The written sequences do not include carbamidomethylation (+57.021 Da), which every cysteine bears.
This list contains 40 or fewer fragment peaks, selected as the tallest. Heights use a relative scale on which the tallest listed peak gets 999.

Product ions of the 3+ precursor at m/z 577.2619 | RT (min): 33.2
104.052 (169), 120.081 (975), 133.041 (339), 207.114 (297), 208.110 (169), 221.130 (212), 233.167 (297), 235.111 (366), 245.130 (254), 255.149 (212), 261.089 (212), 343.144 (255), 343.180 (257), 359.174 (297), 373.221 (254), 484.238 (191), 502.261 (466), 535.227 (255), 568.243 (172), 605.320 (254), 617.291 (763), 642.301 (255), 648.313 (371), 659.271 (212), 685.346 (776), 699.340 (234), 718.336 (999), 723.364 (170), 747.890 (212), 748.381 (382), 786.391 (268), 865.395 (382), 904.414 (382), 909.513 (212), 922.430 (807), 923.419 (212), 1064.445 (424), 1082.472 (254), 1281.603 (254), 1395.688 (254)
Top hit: FICNLCGFTDETPR
Assignment confidence: 99%
Alternative assignments: none in contention
Mods: only the fixed ones
Elemental formula: C74H112N20O24S2
Monoisotopic mass: 1728.7600 Da
Bonds covered: 8 of 13
Residues whose order the peaks leave open: F1-N4, T12-R14
Fragment matches:
373.221 y3
502.261 y4
617.291 y5
718.336 y6
865.395 y7
922.430 y8
1082.472 y9
535.227 b4
648.313 b5
255.149 y2-NH3
904.414 y8-H2O
1064.445 y9-H2O
233.167 a2
120.081 imm F
133.041 imm C(cam)

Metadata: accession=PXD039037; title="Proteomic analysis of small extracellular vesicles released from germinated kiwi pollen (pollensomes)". The sample derives from Actinidia chinensis. Extracellular vesicles (pollensomes) were isolated from the medium of kiwi pollen germinated in vitro and profiled by proteomics. The aim was to characterise the vesicle proteome and its markers such as ALIX homolog. Sample details: material: extracellular vesicles from pollen; treatment: germinated pollen; medium: germination medium (10% sucrose, boric acid, calcium nitrate). Proteolysis was carried out with trypsin. Mass spectrometer used: TripleTOF 6600.